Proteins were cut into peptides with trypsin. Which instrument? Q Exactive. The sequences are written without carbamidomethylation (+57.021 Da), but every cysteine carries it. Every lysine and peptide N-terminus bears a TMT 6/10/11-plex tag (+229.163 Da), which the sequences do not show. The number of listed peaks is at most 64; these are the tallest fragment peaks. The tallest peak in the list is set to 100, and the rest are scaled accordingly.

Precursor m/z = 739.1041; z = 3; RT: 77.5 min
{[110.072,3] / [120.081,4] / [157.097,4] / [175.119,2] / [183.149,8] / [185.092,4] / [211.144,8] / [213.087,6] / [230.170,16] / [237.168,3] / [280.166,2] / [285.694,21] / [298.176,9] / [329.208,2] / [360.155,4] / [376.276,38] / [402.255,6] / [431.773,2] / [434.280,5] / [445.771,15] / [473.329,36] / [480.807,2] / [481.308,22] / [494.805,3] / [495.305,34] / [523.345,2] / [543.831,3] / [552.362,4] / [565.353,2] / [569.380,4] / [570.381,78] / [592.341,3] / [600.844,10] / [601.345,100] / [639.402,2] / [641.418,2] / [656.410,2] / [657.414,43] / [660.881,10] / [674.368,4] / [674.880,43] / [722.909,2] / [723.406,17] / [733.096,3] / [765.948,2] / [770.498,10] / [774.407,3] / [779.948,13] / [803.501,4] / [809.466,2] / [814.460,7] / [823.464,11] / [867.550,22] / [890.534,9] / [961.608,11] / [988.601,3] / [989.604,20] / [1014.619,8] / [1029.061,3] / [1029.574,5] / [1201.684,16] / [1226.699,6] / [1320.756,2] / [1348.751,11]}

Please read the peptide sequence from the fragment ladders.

Since the precursor at m/z 739.1041 has charge 3+, its neutral mass is 2214.290 Da.

The y series goes from the C-terminus, and its starting value is water plus a proton (19.018):
y1 376.276: +357.258 = K(+229.16)
y2 473.329: +97.053 = P
y3 570.381: +97.052 = P
y4 657.414: +87.033 = S
y5 770.498: +113.084 = L/I
y6 867.550: +97.052 = P
y7 1014.619: +147.069 = F
y9 1226.699: +212.080 = a gap (could be D + P, in either order)
From: last y ion; to: whole peptide (MH+); difference: 988.60 = a gap, left open

The b ions, taken from the N-terminus, build up from a proton (1.007):
b ion 803.501: +802.494 = a gap, left open
b ion 890.534: +87.033 = S
b ion 989.604: +99.070 = V
b ion 1201.684: +212.080 = a gap (could be D + P, in either order)
b ion 1348.751: +147.067 = F

Putting the steps together: (802.494 Da)SV(212.080 Da)FPLSPPK. This is not a full sequence. Read L as L or I.

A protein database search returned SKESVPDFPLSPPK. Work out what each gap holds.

802.494 Da is (tmt)-SK(tmt)E, whose residues add up to 802.495.
212.080 Da is PD, whose residues add up to 212.080.
The peptide's calculated mass is 2214.287 Da.

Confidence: confident
Peak assignments: y1 +K at 376.276, y2 +P at 473.329, y2^2 at 237.168, y3 +P at 570.381, y3^2 at 285.694, y4 +S at 657.414, y4^2 at 329.208, y5 +L at 770.498, y6 +P at 867.550, y6^2 at 434.280, y7 +F at 1014.619, y9 +PD at 1226.699, b3 +SKE at 803.501, b3^2 at 402.255, b4 +S at 890.534, b4^2 at 445.771, b5 +V at 989.604, b5^2 at 495.305, b6^2 +P at 543.831, b7 +D at 1201.684, b7^2 at 601.345, b8 +F at 1348.751, b8^2 at 674.880, b9^2 +P at 723.406, b10^2 +L at 779.948, b11^2 +S at 823.464, y4-H2O at 639.402, b7-H2O^2 at 592.341, b11-H2O^2 at 814.460, a5 at 961.608, a8 at 1320.756, prec-H2O^3 at 733.096, internal-SP-CO at 157.097, internal-PL-CO at 183.149, internal-SP at 185.092, internal-PL at 211.144, internal-PD at 213.087, internal-PLS-H2O at 280.166, internal-PLS at 298.176, internal-PDF at 360.155, imm F at 120.081, tag ion at 230.170